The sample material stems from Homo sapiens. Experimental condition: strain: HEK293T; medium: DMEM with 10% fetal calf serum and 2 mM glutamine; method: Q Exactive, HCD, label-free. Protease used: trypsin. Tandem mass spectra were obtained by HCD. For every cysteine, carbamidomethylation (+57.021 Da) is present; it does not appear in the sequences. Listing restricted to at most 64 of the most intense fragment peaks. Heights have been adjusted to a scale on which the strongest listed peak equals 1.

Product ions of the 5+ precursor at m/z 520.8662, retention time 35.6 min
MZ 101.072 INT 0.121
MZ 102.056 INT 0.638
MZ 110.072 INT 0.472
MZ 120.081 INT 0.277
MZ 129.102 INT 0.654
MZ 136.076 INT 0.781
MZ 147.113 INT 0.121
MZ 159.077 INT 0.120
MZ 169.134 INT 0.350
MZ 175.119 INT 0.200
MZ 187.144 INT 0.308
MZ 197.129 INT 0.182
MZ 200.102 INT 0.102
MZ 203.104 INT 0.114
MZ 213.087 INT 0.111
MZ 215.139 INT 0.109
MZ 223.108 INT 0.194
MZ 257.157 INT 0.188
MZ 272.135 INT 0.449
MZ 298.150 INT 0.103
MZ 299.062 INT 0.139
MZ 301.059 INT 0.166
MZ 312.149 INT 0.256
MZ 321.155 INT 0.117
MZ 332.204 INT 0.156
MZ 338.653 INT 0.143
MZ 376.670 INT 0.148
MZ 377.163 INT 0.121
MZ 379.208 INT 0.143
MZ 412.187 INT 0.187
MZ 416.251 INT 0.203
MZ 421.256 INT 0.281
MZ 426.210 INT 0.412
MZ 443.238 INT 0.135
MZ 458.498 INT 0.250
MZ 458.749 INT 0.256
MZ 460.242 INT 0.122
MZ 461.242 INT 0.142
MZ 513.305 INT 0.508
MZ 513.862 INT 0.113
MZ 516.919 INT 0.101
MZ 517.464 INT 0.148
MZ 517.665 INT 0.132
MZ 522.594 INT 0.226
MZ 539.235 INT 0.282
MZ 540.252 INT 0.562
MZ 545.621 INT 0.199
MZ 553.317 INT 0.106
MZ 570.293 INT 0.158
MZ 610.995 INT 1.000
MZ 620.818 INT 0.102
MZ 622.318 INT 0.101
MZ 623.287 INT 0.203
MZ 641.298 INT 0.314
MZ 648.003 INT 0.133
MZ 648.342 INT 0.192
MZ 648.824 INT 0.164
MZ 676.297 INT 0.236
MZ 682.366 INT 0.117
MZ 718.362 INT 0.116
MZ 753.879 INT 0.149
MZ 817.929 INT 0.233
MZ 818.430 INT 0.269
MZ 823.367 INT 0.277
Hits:
#1 RDPGNTEPVKAKEELIFHCGFR (very strong)
Modified residues: only the fixed ones
Theoretical neutral mass: 2599.2965 Da
Protein: Pre-rRNA-processing protein TSR1 homolog (TSR1, Q2NL82)
Order not fixed by the main ion series: R1-D2, P3-G4, P8-V9, K12-I16, G20-F21
Peak labels:
* 175.119 = y1
* 379.208 = y3
* 539.235 = y4
* 676.297 = y5
* 338.653 = y5(2+)
* 823.367 = y6
* 412.187 = y6(2+)
* 718.362 = y11(2+)
* 753.879 = y12(2+)
* 817.929 = y13(2+)
* 545.621 = y13(3+)
* 610.995 = y15(3+)
* 272.135 = b2
* 426.210 = b4
* 540.252 = b5
* 641.298 = b6
* 321.155 = b6(2+)
* 623.287 = b6-H2O
* 312.149 = b6-H2O(2+)
* 376.670 = b7-H2O(2+)
* 377.163 = b7-NH3(2+)
* 517.464 = precursor-NH3(5+)
* 169.134 = internal PV-CO
* 197.129 = internal PV
* 213.087 = internal DP
* 102.056 = imm(E)
* 110.072 = imm(H)
* 120.081 = imm(F)
* 517.665 = precursor-NH3(5+) iso1
* 818.430 = y13(2+) iso1